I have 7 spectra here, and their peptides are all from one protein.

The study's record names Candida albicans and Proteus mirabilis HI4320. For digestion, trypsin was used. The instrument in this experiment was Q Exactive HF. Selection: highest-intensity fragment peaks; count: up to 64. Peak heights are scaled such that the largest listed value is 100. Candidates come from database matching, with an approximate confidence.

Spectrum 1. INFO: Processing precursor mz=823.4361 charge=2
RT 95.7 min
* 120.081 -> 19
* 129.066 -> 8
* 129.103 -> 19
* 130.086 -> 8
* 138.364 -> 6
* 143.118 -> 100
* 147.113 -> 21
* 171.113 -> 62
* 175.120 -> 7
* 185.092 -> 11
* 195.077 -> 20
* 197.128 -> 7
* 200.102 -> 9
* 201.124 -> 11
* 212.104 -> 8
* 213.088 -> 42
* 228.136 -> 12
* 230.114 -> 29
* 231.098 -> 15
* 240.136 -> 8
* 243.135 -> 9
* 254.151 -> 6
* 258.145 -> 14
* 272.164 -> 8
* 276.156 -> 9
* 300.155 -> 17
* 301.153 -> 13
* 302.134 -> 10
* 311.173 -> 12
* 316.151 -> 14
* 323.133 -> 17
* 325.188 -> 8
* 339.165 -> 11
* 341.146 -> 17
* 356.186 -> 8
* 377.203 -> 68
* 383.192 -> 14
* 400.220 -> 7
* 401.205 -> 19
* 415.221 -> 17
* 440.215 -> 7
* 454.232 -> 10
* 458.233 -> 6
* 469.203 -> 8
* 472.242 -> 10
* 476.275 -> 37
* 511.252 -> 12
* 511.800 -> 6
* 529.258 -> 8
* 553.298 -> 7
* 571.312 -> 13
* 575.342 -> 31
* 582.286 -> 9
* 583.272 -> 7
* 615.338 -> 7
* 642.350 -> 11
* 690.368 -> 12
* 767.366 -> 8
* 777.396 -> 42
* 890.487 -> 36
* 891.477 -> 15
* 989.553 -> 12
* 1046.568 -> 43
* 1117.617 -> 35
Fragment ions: 129.066 (int AG); 129.103 (y1-H2O); 130.086 (y1-NH3); 143.118 (a2); 147.113 (y1); 171.113 (b2); 200.102 (int QA); 201.124 (int IS); 212.104 (int TQ-H2O); 213.088 (int ET-H2O); 228.136 (int AGV); 230.114 (int TQ); 231.098 (int ET); 243.135 (int LE); 258.145 (y2-H2O); 272.164 (a3); 276.156 (y2); 300.155 (b3); 301.153 (int TQA); 302.134 (int SDV); 316.151 (int ISD); 377.203 (y3); 383.192 (b4-H2O); 401.205 (b4); 415.221 (int VISD); 472.242 (int LETQ); 476.275 (y4); 511.252 (b5-H2O); 529.258 (b5); 575.342 (y5); 582.286 (b6-H2O); 583.272 (b6-NH3); 690.368 (y6); 777.396 (y7); 890.487 (y8); 989.553 (y9); 1046.568 (y10); 1117.617 (y11)
Match: GLETQAGVISDVVTEK
Conf.: firm, 99%
Runners-up: -

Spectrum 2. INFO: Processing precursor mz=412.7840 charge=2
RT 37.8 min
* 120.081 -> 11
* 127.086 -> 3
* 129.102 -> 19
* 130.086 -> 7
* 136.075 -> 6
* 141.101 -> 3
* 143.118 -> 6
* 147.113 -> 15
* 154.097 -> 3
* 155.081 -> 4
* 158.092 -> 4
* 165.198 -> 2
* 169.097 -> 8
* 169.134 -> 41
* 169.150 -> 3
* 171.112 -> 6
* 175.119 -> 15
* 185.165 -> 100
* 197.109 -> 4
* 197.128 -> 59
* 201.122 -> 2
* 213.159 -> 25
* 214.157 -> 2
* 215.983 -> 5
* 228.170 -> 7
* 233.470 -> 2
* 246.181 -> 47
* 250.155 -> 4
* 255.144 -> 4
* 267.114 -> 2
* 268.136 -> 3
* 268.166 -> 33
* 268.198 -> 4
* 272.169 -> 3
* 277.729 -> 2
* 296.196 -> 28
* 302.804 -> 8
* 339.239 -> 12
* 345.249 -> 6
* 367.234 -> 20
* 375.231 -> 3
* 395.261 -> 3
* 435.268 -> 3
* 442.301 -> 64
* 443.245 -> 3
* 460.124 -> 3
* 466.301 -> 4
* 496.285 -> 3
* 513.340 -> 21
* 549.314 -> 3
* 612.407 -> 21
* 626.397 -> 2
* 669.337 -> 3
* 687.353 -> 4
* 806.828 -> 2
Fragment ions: 129.102 (y1-H2O); 130.086 (y1-NH3); 141.101 (int AP-CO); 143.118 (int VA-CO); 147.113 (y1); 169.097 (int AP); 169.134 (int PV-CO); 171.112 (int VA); 185.165 (a2); 197.128 (int PV); 213.159 (b2); 228.170 (y2-H2O); 246.181 (y2); 268.166 (int VAP); 296.196 (int PVV); 345.249 (y3); 367.234 (int VAPV); 442.301 (y4); 513.340 (y5); 612.407 (y6)
Match: VIVAPVVK
Conf.: firm, 99%
Runners-up: -

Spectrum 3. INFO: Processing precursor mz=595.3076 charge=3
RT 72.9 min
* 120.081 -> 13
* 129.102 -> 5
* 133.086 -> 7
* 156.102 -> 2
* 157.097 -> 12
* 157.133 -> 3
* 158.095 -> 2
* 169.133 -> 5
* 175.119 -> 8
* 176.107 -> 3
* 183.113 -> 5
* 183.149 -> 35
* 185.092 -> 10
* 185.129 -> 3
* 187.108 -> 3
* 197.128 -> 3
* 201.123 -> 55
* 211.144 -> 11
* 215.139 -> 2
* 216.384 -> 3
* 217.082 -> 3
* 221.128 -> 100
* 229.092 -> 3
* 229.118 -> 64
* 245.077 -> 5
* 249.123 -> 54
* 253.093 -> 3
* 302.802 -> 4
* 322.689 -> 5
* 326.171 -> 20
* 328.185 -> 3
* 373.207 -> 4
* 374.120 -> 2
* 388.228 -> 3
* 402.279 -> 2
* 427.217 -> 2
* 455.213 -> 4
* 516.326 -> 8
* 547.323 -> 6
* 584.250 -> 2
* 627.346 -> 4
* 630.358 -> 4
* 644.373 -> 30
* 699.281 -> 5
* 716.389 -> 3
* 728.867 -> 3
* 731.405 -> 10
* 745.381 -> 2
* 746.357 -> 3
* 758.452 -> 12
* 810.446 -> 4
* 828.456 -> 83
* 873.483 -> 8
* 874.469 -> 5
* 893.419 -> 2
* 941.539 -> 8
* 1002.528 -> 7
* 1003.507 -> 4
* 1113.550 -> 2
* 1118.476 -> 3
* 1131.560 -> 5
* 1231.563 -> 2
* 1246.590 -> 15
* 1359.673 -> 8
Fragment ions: 129.102 (y1-H2O); 201.123 (a2); 229.118 (b2); 326.171 (int EVP); 328.185 (b3); 374.120 (int DEE); 402.279 (y3); 455.213 (int PLDE); 516.326 (y4); 699.281 (int PLDEED); 728.867 (y12²⁺); 758.452 (y6); 873.483 (y7); 893.419 (b8-H2O); 1002.528 (y8); 1113.550 (y9-H2O); 1131.560 (y9); 1246.590 (y10); 1359.673 (y11)
Match: VEVPLDEEDLENVRK
Conf.: firm, 99%
Runners-up: -
Apparently also in the isolation window: TFLPSPGTITR, 2+, precursor 595.33. Ions: 175.119 (y1); 249.123 (b2); 547.323 (y5); 644.373 (y6); 731.405 (y7); 828.456 (y8); 941.539 (y9)

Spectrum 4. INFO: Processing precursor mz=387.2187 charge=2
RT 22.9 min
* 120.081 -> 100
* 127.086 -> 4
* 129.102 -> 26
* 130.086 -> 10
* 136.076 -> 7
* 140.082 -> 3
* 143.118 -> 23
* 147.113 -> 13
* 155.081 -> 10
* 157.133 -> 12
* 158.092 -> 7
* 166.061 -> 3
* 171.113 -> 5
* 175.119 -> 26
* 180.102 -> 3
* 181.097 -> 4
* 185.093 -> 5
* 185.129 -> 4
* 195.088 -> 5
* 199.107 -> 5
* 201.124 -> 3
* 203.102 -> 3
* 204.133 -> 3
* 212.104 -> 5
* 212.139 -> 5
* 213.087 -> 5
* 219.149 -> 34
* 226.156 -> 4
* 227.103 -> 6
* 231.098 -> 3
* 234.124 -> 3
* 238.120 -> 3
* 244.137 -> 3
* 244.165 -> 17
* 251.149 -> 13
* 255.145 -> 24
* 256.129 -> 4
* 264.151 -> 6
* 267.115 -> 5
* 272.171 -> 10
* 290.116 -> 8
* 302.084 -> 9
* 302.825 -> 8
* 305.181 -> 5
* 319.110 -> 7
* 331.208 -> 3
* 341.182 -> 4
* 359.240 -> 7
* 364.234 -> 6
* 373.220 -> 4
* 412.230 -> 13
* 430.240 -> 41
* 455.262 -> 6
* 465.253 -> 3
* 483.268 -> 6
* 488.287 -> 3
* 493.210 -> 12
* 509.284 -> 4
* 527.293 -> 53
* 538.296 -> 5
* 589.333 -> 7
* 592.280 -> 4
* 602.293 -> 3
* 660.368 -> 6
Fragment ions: 120.081 (imm. F); 127.086 (int PG-CO); 155.081 (int PG); 158.092 (y1-NH3); 171.113 (int TP-CO); 175.119 (y1); 181.097 (int TP-H2O); 199.107 (int TP); 219.149 (a2); 238.120 (int PGT-H2O); 255.145 (y2-NH3); 256.129 (int PGT); 264.151 (y5²⁺); 272.171 (y2); 373.220 (y3); 412.230 (y4-H2O); 430.240 (y4); 509.284 (y5-H2O); 527.293 (y5)
Match: FVPGTPR
Conf.: firm, 99%
Runners-up: -

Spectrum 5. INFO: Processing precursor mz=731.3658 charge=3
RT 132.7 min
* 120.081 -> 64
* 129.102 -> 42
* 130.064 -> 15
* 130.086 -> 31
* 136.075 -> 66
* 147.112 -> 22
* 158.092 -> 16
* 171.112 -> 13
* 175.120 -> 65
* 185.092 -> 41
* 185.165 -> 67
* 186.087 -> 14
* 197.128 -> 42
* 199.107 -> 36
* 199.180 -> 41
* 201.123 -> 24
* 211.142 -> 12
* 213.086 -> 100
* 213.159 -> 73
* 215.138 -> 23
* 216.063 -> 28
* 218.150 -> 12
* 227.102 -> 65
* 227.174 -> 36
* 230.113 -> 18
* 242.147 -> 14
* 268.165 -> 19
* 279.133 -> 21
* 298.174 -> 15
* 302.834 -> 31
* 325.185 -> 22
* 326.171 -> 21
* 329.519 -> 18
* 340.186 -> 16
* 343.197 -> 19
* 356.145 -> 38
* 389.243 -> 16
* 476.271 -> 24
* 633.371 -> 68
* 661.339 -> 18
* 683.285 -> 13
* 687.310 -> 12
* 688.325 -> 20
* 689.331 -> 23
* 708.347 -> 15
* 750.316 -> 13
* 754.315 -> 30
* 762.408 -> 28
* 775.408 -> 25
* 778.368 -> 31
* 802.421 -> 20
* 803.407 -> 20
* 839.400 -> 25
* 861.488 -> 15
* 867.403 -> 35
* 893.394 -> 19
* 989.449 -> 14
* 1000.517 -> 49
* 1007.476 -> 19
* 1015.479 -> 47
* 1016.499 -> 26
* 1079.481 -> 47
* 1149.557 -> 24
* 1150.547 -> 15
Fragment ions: 129.102 (y1-H2O); 130.086 (y1-NH3); 136.075 (imm. Y); 147.112 (y1); 389.243 (y3); 476.271 (y4); 661.339 (y6); 683.285 (b5); 754.315 (b6); 803.407 (b7-CH4SO); 867.403 (b7); 1000.517 (y9); 1015.479 (b9-CH4SO); 1079.481 (b9)
Match: YRDM(ox)TALPDLPELNASLEK
Conf.: firm, 99%
Runners-up: -

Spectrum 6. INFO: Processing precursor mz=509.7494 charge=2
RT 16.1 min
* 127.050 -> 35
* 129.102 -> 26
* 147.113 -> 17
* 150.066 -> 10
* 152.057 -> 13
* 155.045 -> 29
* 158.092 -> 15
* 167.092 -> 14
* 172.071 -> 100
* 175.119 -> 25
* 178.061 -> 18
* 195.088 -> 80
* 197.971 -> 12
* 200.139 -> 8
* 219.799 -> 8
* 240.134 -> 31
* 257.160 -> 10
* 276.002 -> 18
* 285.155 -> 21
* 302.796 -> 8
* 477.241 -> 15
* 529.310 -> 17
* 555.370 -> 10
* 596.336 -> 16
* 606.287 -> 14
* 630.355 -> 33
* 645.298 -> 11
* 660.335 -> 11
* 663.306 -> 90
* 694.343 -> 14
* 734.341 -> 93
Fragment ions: 155.045 (b2-NH3); 158.092 (y1-NH3); 172.071 (b2); 175.119 (y1); 257.160 (a3); 285.155 (b3); 477.241 (y4); 606.287 (y5); 645.298 (y6-H2O); 663.306 (y6); 734.341 (y7)
Match: GNIAGEQSSR
Conf.: firm, 99%
Runners-up: -

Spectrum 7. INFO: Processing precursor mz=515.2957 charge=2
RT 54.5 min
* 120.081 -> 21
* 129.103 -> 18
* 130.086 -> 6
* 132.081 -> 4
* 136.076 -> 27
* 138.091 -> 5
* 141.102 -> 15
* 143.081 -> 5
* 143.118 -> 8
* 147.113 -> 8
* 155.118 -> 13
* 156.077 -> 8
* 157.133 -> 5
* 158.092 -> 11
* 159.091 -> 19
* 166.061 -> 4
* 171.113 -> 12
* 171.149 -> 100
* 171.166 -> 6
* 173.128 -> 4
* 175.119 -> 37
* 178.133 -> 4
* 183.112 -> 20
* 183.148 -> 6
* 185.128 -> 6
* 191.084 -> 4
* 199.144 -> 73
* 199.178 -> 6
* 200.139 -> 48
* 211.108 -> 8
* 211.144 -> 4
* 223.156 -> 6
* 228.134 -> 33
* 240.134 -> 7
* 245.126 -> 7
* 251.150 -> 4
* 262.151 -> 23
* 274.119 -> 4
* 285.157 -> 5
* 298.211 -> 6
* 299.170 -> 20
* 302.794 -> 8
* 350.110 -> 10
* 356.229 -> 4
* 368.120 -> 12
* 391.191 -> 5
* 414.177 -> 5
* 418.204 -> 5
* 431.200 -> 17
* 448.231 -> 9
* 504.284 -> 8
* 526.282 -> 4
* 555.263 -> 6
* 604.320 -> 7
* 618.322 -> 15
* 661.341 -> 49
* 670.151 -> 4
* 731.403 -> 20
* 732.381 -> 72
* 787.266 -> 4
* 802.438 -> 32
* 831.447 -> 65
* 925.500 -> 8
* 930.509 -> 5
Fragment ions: 143.118 (int VA-CO); 158.092 (y1-NH3); 159.091 (imm. W); 171.113 (int VA); 171.149 (a2); 175.119 (y1); 199.144 (b2); 245.126 (y2-NH3); 262.151 (y2); 274.119 (int WS); 285.157 (int VAGG); 298.211 (b3); 431.200 (y3-NH3); 448.231 (y3); 604.320 (y5); 661.341 (y6); 732.381 (y7); 831.447 (y8); 930.509 (y9)
Match: VVVAGGVWSR
Conf.: firm, 99%
Runners-up: -
Apparently also in the isolation window: NLALNIESR, 2+, precursor 515.29. Ions: 228.134 (b2); 299.170 (b3); 391.191 (y3); 618.322 (y5); 731.403 (y6); 802.438 (y7)

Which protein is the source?
Exported amino acid deaminase (PMI2149, B4F1F9, Proteus mirabilis).

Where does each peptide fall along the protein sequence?
FVPGTPR (34-40), GNIAGEQSSR (86-95), VEVPLDEEDLENVRK (139-153), GLETQAGVISDVVTEK (229-244), VVVAGGVWSR (252-261), VIVAPVVK (316-323), YRDMTALPDLPELNASLEK (372-390).

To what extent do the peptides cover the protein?
Sequence coverage: 85/471 residues, 18%.